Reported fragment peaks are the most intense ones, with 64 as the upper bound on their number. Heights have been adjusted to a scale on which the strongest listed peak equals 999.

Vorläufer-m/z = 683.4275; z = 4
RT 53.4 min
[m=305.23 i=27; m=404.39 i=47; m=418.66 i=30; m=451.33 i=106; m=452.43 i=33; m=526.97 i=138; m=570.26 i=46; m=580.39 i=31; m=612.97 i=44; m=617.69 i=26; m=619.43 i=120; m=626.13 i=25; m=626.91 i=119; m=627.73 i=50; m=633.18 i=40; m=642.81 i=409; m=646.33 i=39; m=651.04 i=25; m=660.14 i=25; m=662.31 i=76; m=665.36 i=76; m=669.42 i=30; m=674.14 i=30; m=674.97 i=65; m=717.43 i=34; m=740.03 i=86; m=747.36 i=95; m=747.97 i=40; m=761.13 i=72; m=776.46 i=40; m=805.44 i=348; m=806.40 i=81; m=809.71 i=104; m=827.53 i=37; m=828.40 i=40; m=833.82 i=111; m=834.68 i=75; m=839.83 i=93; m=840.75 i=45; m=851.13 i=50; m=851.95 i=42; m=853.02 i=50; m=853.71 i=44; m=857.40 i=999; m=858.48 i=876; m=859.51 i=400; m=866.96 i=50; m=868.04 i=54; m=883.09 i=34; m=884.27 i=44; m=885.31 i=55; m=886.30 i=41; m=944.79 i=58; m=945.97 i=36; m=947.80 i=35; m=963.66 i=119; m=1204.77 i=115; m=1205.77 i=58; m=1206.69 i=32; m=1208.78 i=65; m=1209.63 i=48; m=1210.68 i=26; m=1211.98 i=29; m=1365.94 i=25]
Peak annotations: y1 (451.33), y2 (580.39), y4 (805.44), y5++ (619.43), y7++ (740.03), y9++ (839.83), b1 (404.39), b4++ (526.97), b6++ (626.91), b8++ (747.36), b9++ (963.66), b9+++ (642.81), y1 isotope (452.43), y4 isotope (806.40)
Hits:
1. [TMTpro]-VK[TMTpro]SESLIQK[TMTpro]PQEK[TMTpro]: 99%
Modified residues: a TMTpro tag on the N-terminus, a TMTpro tag on K2, a TMTpro tag on K9 and a TMTpro tag on K13; Calculated monoisotopic mass: 2729.6797 Da; Precursor error: +0.4 ppm; Explained intensity: 29%; Cleavages seen: 7 of 12; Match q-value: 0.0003

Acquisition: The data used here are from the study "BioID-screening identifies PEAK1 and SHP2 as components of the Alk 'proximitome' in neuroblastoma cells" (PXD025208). The sample was prepared from Homo sapiens. Experimental condition: strain: neuroblastoma cell line expressing inducible ALK-BirA*; material: cells; extract: streptavidin pull-down of biotinylated proteins. Enzyme: trypsin. Acquisition details: instrument Orbitrap Fusion Lumos, fragmentation CID. MS2 resolution: low (0.5 m/z tolerance).